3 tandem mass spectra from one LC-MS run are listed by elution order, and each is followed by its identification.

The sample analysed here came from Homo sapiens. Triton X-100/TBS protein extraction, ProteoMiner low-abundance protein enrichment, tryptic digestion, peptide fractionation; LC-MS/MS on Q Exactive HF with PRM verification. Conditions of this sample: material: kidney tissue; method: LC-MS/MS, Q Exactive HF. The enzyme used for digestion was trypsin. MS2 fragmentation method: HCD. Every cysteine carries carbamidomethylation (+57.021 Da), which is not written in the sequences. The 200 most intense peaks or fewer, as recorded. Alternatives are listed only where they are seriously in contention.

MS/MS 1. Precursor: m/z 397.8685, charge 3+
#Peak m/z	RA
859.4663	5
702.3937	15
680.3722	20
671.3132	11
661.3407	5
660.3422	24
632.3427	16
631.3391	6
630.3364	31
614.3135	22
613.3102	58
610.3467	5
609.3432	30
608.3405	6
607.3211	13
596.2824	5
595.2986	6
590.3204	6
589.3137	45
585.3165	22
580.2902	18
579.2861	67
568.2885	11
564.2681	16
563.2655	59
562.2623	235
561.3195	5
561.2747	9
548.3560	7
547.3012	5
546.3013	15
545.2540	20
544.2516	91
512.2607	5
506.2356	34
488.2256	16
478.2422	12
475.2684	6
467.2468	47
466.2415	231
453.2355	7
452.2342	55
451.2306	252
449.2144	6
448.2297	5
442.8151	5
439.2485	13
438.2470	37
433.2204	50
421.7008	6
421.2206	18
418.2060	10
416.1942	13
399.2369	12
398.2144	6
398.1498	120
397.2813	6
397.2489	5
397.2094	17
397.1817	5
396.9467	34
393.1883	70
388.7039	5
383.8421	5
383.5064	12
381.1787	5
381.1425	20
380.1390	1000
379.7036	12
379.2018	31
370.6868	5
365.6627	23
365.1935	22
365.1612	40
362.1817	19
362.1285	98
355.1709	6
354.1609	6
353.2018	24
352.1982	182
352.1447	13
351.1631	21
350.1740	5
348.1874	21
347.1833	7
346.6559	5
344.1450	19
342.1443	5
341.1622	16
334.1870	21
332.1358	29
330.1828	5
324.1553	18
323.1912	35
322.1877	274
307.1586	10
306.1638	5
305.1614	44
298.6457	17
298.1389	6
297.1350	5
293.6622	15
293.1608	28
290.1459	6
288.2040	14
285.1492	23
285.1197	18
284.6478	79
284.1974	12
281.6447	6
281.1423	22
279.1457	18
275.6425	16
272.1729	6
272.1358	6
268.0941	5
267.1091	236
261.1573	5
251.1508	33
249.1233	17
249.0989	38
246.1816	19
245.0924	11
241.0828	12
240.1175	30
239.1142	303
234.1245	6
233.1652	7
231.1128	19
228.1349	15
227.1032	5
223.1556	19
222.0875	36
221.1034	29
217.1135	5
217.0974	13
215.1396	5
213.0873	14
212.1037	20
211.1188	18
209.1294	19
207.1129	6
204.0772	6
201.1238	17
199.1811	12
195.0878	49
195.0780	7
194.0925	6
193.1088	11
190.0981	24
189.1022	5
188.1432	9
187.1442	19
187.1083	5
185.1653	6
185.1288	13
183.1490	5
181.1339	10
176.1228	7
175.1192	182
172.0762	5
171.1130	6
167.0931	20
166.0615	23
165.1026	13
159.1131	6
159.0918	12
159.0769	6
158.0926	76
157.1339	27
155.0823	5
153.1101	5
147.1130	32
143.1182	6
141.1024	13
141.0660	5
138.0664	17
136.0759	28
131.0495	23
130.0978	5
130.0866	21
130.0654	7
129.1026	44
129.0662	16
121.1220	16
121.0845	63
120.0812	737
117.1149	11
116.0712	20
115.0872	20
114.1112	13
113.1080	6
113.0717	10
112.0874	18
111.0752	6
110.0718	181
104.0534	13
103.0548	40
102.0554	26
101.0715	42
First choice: THLNFQEFR, 99%
Precursor error: +0.3 ppm; Protein's organism: Homo sapiens
Ion assignments: 101.07 is immonium Q, 102.06 is immonium E, 110.07 is immonium H, 111.08 is immonium H iso1, 112.09 is immonium R-NH3, 120.08 is immonium F, 121.08 is immonium F iso1, 158.09 is y1-NH3+, 175.12 is y1+, 176.12 is y1+ iso1, 211.12 is a2+, 217.11 is y3-H2O++, 221.10 is b2-H2O+, 223.16 is int(HL-CO), 228.13 is int(LN), 239.11 is b2+, 240.12 is b2+ iso1, 251.15 is int(HL), 281.14 is y4-H2O++, 281.64 is y4-H2O++ iso1, 290.15 is y4++, 298.65 is b5-NH3++, 305.16 is y2-NH3+, 306.16 is y2-NH3+ iso1, 307.16 is b5++, 322.19 is y2+, 323.19 is y2+ iso1, 334.19 is b3-H2O+, 352.20 is b3+, 353.20 is b3+ iso1, 355.17 is y5-NH3++, 362.18 is b6-H2O++, 365.19 is int(HLN), 433.22 is y3-H2O+, 438.25 is a4+, 439.25 is a4+ iso1, 448.23 is b4-H2O+, 449.21 is b4-NH3+, 451.23 is y3+, 452.23 is y3+ iso1, 453.24 is y3+ iso2, 466.24 is b4+, 467.25 is b4+ iso1, 512.26 is int(HLNF), 561.27 is y4-H2O+, 562.26 is y4-NH3+, 563.27 is y4-NH3+ iso1, 564.27 is y4-NH3+ iso2, 579.29 is y4+, 580.29 is y4+ iso1, 585.32 is a5+, 595.30 is b5-H2O+, 596.28 is b5-NH3+, 613.31 is b5+, 614.31 is b5+ iso1

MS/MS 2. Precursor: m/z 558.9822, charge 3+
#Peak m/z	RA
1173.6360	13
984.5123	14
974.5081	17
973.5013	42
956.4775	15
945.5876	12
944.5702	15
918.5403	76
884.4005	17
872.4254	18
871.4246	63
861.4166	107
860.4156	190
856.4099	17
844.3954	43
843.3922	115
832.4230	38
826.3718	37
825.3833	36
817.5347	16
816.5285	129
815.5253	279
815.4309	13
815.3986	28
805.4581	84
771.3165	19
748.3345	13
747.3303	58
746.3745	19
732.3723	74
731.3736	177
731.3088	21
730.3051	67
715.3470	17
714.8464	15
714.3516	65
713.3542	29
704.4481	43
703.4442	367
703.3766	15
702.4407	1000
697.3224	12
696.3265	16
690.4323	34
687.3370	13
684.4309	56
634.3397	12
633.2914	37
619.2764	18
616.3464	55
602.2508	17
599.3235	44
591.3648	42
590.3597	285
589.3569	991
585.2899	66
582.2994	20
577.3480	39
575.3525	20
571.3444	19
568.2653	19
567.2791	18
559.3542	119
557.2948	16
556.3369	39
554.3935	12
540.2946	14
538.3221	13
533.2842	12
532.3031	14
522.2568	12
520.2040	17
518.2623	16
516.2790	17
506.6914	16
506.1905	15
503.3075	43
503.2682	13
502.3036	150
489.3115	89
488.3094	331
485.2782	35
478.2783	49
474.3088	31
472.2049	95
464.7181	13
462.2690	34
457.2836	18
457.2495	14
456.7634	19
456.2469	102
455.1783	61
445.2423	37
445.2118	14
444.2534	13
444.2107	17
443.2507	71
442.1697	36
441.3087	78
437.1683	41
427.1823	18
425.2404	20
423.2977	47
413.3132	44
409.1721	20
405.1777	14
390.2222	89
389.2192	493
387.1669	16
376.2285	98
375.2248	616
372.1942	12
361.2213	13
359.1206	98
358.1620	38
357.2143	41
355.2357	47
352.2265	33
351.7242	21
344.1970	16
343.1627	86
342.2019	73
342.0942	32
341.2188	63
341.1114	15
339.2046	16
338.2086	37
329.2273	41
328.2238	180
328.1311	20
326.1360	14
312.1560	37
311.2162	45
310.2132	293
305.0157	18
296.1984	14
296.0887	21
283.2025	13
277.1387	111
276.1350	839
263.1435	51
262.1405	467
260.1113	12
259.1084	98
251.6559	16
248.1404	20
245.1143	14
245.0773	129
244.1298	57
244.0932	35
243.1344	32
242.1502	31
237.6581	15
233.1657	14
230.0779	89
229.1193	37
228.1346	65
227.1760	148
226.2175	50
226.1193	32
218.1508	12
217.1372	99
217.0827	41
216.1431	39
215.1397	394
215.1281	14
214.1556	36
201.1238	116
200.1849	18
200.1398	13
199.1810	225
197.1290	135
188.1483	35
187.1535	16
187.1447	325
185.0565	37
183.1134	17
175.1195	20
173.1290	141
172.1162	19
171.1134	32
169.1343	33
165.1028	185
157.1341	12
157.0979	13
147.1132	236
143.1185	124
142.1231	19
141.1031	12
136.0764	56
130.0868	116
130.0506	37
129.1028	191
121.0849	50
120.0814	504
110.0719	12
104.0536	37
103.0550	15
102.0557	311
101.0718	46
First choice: FQILNDEIITILDK, 99%
Precursor error: +0.5 ppm; Protein's organism: Homo sapiens
Ion assignments: 101.07 is immonium Q, 102.06 is immonium E, 120.08 is immonium F, 121.08 is immonium F iso1, 129.10 is y1-H2O+, 130.09 is y1-NH3+, 147.11 is y1+, 187.14 is int(IT-CO), 188.15 is int(IT-CO) iso1, 197.13 is int(IT-H2O), 199.18 is int(IL-CO), 200.14 is int(LN-CO), 200.18 is int(IL-CO) iso1, 201.12 is int(LD-CO), 214.16 is int(QI-CO), 215.14 is int(IT), 216.14 is int(IT) iso1, 217.08 is int(DE-CO), 227.18 is int(IL), 228.13 is int(LN), 229.12 is int(LD), 230.08 is int(ND), 242.15 is int(QI), 243.13 is int(EI), 244.13 is y2-H2O+, 245.08 is int(DE), 245.11 is y2-NH3+, 248.14 is a2+, 259.11 is b2-NH3+, 260.11 is b2-NH3+ iso1, 262.14 is y2+, 263.14 is y2+ iso1, 276.14 is b2+, 277.14 is b2+ iso1, 310.21 is int(IIT-H2O), 311.22 is int(IIT-H2O) iso1, 328.22 is int(IIT), 329.23 is int(IIT) iso1, 341.11 is int(NDE-H2O), 341.22 is int(ILN), 342.20 is int(ILD), 343.16 is int(LND), 351.72 is y6++, 355.24 is int(QIL), 357.21 is y3-H2O+, 358.16 is int(DEI), 359.12 is int(NDE), 361.22 is a3+, 372.19 is b3-NH3+, 375.22 is y3+, 376.23 is y3+ iso1, 389.22 is b3+, 390.22 is b3+ iso1, 441.31 is int(IITI), 443.25 is int(TILD), 444.25 is int(TILD) iso1, 456.25 is int(ILND), 457.25 is int(ILND) iso1, 472.20 is int(LNDE), 474.31 is a4+, 485.28 is b4-NH3+, 488.31 is y4+, 489.31 is y4+ iso1, 502.30 is b4+, 503.31 is b4+ iso1, 571.34 is y5-H2O+, 589.36 is y5+, 590.36 is y5+ iso1, 591.36 is y5+ iso2, 599.32 is b5-NH3+, 616.35 is b5+, 684.43 is y6-H2O+, 702.44 is y6+, 703.38 is a6+, 703.44 is y6+ iso1, 704.45 is y6+ iso2, 714.35 is b6-NH3+, 731.37 is b6+, 732.37 is b6+ iso1, 815.53 is y7+, 816.53 is y7+ iso1, 817.53 is y7+ iso2, 832.42 is a7+, 843.39 is b7-NH3+, 844.40 is b7-NH3+ iso1, 860.42 is b7+, 861.42 is b7+ iso1, 944.57 is y8+, 956.48 is b8-NH3+, 973.50 is b8+, 974.51 is b8+ iso1, 1173.64 is y10+

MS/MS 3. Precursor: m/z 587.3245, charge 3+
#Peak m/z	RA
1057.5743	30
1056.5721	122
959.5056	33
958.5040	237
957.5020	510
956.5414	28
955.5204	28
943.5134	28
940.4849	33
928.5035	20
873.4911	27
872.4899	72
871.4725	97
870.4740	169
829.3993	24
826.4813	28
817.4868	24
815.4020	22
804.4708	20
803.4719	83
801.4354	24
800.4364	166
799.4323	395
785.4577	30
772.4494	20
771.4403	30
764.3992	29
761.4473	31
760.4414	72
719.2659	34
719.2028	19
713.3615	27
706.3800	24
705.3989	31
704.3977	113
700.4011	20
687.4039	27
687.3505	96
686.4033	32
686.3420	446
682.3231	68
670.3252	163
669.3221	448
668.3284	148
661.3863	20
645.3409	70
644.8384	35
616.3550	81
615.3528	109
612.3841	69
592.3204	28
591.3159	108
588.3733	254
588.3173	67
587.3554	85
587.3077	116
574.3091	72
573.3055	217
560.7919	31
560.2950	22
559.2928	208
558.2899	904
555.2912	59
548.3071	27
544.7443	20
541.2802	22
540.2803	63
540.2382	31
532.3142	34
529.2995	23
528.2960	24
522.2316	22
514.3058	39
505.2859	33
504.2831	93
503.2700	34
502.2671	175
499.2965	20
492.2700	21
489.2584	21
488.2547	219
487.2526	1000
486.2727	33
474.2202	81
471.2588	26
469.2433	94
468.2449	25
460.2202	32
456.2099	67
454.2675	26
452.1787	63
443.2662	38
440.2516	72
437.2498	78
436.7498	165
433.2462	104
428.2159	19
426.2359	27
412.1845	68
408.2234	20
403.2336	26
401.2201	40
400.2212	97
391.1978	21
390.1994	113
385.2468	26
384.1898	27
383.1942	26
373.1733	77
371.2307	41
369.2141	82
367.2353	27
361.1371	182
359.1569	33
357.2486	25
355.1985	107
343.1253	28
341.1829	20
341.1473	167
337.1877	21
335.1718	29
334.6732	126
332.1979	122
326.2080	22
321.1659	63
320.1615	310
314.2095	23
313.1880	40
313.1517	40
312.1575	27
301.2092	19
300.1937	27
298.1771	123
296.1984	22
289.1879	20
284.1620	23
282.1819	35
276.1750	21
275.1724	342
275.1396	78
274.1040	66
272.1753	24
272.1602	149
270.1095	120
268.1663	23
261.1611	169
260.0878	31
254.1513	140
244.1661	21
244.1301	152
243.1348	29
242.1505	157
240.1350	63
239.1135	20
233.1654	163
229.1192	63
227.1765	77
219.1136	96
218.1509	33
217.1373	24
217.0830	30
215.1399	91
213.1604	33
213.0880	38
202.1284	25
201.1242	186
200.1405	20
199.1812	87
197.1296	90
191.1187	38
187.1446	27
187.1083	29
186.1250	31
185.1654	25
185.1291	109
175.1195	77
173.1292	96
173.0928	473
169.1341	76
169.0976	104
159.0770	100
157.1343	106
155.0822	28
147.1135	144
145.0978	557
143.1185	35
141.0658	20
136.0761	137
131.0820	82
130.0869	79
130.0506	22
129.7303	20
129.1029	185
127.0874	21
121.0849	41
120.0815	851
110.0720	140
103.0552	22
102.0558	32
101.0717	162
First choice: TAFLASLVSALQAPDGAK, 99%
Precursor error: +0.0 ppm; Protein's organism: Homo sapiens
Ion assignments: 101.07 is immonium Q, 120.08 is immonium F, 121.08 is immonium F iso1, 129.10 is y1-H2O+, 130.09 is y1-NH3+, 131.08 is int(AS-CO), 141.07 is int(AS-H2O), 145.10 is a2+, 147.11 is y1+, 155.08 is b2-H2O+, 157.13 is int(LA-CO), 159.08 is int(AS), 169.10 is int(AP), 173.09 is b2+, 185.13 is int(LA), 185.17 is int(LV-CO), 187.11 is int(VS), 191.12 is int(AF-CO), 200.14 is y2-H2O+, 201.12 is y2-NH3+, 202.13 is y2-NH3+ iso1, 213.09 is int(PD), 213.16 is int(LV), 218.15 is y2+, 219.11 is int(AF), 233.17 is int(FL-CO), 242.15 is int(LQ), 244.13 is y5++, 254.15 is int(LAS-H2O), 261.16 is int(FL), 270.11 is int(PDG), 272.16 is int(LAS), 275.17 is y3+, 276.18 is y3+ iso1, 282.18 is int(SLV-H2O), 300.19 is int(SLV), 313.19 is int(ALQ), 320.16 is b3+, 321.17 is b3+ iso1, 332.20 is int(AFL), 334.67 is y7-H2O++, 335.17 is y7-H2O++ iso1, 341.15 is int(APDG), 371.23 is int(ASLV), 373.17 is y4-NH3+, 385.25 is int(LASL), 390.20 is y4+, 400.22 is y8++, 403.23 is int(AFLA), 412.18 is int(QAPD), 433.25 is b4+, 469.24 is y5-H2O+, 486.27 is b5-H2O+, 487.25 is y5+, 488.25 is y5+ iso1, 489.26 is y5+ iso2, 504.28 is b5+, 505.29 is b5+ iso1, 540.28 is y6-H2O+, 541.28 is y6-H2O+ iso1, 558.29 is y6+, 559.29 is y6+ iso1, 560.30 is y6+ iso2, 573.31 is b6-H2O+, 574.31 is b6-H2O+ iso1, 591.32 is b6+, 592.32 is b6+ iso1, 669.32 is y7-NH3+, 670.33 is y7-NH3+ iso1, 704.40 is b7+, 705.40 is b7+ iso1, 785.46 is b8-H2O+, 799.43 is y8+, 800.44 is y8+ iso1, 801.44 is y8+ iso2, 803.47 is b8+, 804.47 is b8+ iso1, 870.47 is y9+, 871.47 is y9+ iso1, 872.49 is b9-H2O+, 873.49 is b9-H2O+ iso1, 940.48 is y10-NH3+, 957.50 is y10+, 958.50 is y10+ iso1, 959.51 is y10+ iso2, 1056.57 is y11+, 1057.57 is y11+ iso1